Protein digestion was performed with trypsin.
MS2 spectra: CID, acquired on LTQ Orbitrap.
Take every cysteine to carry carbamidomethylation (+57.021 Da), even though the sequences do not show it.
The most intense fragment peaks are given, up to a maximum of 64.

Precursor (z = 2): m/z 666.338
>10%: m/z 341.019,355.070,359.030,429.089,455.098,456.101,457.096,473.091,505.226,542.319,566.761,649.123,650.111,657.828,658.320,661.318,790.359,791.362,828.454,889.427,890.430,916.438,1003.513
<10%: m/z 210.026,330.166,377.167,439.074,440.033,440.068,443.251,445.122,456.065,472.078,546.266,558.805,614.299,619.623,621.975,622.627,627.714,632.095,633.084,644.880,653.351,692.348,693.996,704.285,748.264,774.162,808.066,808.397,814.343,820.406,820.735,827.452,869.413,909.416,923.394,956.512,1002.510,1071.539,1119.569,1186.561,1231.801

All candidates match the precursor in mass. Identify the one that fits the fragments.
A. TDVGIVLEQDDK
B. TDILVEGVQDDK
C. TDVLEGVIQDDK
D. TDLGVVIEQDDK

Choose B, TDILVEGVQDDK. The counts of b and y ions that match are 3 for A, 10 for B, 3 for C and 5 for D.

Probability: 99%
Peak identities:
mz,ion
790.359,y7
657.828,precursor-NH3²⁺
661.318,y6
542.319,b5
889.427,y8
505.226,y4
827.452,b8
443.251,b4
330.166,b3
1002.510,y9
377.167,y3
653.351,b6-H2O